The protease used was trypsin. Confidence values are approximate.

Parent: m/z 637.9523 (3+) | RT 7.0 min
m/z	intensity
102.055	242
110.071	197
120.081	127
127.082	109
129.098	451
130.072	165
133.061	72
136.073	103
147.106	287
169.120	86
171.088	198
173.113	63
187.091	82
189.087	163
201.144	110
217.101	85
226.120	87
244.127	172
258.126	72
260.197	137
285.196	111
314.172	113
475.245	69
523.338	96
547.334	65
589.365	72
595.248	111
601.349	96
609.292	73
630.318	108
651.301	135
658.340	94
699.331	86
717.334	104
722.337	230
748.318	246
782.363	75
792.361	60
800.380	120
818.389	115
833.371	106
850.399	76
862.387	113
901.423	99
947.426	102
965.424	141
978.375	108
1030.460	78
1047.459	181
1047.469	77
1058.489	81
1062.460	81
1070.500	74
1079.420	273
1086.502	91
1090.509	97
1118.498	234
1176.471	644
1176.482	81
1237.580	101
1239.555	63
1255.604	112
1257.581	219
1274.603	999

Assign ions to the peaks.
mz,ion
260.197,y2
651.301,y5
722.337,y6
850.399,y7
965.424,y8
244.127,b2
630.318,b6
717.334,b7
818.389,b8
947.426,b9
1062.460,b10
658.340,y6-CH4SO
833.371,y7-NH3
901.423,y8-CH4SO
226.120,b2-H2O
699.331,b7-H2O
800.380,b8-H2O
102.055,imm(E)

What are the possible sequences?
KDIGSESTEDQAM[+15.9949]EDIK
Estimated probability: 0.99

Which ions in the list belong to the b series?
b2, b6, b7, b8, b9 and b10.

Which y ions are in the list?
y2, y5, y6, y7 and y8.

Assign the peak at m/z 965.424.
The peak at m/z 965.424 is assigned to y8, which represents the last 8 residues (DQAMEDIK), charge 1+.